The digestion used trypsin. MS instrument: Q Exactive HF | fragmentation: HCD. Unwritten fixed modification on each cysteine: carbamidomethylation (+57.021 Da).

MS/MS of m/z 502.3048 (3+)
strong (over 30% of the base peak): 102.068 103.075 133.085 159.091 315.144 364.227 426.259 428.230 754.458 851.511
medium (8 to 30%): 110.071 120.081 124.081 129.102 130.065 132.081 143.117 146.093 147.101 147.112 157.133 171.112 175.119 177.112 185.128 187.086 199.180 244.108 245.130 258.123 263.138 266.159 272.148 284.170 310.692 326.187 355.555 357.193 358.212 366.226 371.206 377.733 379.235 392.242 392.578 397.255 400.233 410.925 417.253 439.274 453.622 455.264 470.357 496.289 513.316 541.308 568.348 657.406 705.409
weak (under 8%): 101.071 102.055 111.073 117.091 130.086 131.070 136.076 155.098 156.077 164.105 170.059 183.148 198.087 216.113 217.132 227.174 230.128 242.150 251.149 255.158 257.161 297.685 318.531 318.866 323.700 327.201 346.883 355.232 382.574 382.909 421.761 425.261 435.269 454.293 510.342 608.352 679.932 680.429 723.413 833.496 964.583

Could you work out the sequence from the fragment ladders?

A precursor at m/z 502.3048 with charge 3+ means a neutral mass of 1503.893 Da.

y ions read from the C-terminal end; the starting point is water plus a proton (19.018):
y1 147.112: +128.094 = K
y2 284.170: +137.058 = H
y3 397.255: +113.085 = L/I
y4 510.342: +113.087 = L/I
y5 657.406: +147.064 = F
y6 754.458: +97.052 = P
y7 851.511: +97.053 = P
From the last y ion to the whole peptide (MH+): 653.39 = an unassigned stretch

b ladder, starting at 1.007 for a proton, read from the N-terminus:
b2 171.112: +170.105 = possibly A + V, or G + L/I
b3 357.193: +186.081 = W
b4 428.230: +71.037 = A
b5 541.308: +113.078 = L/I

Given the precursor mass, the b ion at 541.308 and the y ion at 851.511 break bonds that are 113.09 apart: L/I

These singly charged ions give only part of the sequence: [170.105 Da]WALLPPFLLHK. L = Leu or Ile.

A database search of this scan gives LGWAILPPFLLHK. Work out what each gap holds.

Gap 170.105 -> LG (170.106)
Its calculated mass is 1503.897 Da, and the precursor gives 1503.893.

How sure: high
Explained peaks: imm. H (110.071), imm. F (120.081), y1-H2O (129.102), y1-NH3 (130.086), a2 (143.117), y1 (147.112), imm. W (159.091), b2 (171.112), y2-H2O (266.159), y2 (284.170), int(GWA) (315.144), b3 (357.193), int(PFL) (358.212), int(WAI) (371.206), y6++ (377.733), y3 (397.255), a4 (400.233), y7++ (426.259), b4 (428.230), int(LPPF) (455.264), y4 (510.342), a5 (513.316), b5 (541.308), int(PPFLL) (568.348), int(PFLLH) (608.352), y5 (657.406), int(PPFLLH) (705.409), y6 (754.458), y7 (851.511)